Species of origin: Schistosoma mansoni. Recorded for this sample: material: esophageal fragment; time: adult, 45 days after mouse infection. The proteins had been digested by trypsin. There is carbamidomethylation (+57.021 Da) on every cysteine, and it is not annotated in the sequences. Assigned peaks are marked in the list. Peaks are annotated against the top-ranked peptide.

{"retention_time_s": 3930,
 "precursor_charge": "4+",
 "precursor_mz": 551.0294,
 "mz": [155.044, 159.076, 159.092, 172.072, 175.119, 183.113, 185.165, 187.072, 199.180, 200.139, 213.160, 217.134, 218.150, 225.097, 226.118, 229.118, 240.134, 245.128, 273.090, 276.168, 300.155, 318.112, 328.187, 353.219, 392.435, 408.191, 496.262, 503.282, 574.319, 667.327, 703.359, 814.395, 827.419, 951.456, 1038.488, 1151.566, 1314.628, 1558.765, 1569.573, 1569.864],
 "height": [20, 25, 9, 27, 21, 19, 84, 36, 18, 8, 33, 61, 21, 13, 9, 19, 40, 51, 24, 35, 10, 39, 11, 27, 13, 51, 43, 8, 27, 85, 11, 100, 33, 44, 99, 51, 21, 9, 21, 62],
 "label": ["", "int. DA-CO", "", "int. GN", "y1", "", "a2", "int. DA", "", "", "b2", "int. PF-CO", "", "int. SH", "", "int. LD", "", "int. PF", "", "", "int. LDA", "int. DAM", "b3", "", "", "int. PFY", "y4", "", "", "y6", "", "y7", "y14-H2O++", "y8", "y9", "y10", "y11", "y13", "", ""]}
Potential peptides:
#1 VLDAMLPFYISHFGNPHSR (almost certain)
Mods: none
Monoisotopic mass: 2200.0888 Da
Intensity explained: 72%
Bond coverage: 11 of 18
Protein match: cysteine desulfurase (G4LZ70)
Protein positions: 60-78
Taxon: Schistosoma mansoni